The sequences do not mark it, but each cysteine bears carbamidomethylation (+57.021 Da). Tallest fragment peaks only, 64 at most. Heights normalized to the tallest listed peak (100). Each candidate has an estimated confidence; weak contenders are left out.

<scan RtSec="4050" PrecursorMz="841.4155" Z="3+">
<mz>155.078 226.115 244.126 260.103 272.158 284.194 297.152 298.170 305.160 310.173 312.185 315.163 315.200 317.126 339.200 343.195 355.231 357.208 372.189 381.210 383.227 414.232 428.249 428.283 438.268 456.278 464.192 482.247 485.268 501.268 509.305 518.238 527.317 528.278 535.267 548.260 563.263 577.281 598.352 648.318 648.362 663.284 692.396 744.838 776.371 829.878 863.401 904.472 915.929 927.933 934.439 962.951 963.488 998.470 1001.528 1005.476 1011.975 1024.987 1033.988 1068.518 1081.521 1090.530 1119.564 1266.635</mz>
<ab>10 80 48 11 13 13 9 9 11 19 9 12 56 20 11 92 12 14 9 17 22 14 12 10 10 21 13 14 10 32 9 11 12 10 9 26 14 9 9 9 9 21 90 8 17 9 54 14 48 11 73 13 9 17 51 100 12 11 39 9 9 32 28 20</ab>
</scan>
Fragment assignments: 343.195 is b4, 692.396 is y6, 226.115 is b3-H2O, 315.200 is a4, 1001.528 is y9, 244.126 is b3, 1033.988 is y22(2+), 501.268 is y9(2+), 1090.530 is y23(2+), 383.227 is internal-PLTA, 456.278 is b5, 310.173 is y2, 381.210 is y3, 998.470 is y21(2+), 904.472 is y8, 284.194 is internal-AVI, 962.951 is y20(2+), 272.158 is internal-TAV, 315.163 is internal-AAAT, 527.317 is b6, 355.231 is internal-AVIA, 1024.987 is y22-H2O(2+), 438.268 is b5-H2O, 428.283 is a5, 598.352 is b7, 509.305 is b6-H2O, 1081.521 is y23-H2O(2+)
Suggested sequence: ATAVIAAATALGGEGGATPPDPLTAYK + a calcium ion in place of two protons (+37.947 Da) (site open)
Probability correct: 0.40
Neutral mass: 2521.225 Da

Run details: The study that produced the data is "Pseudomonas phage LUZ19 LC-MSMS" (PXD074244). The material is from Pseudomonas phage LUZ19. The protease here was trypsin. Which instrument? impact II.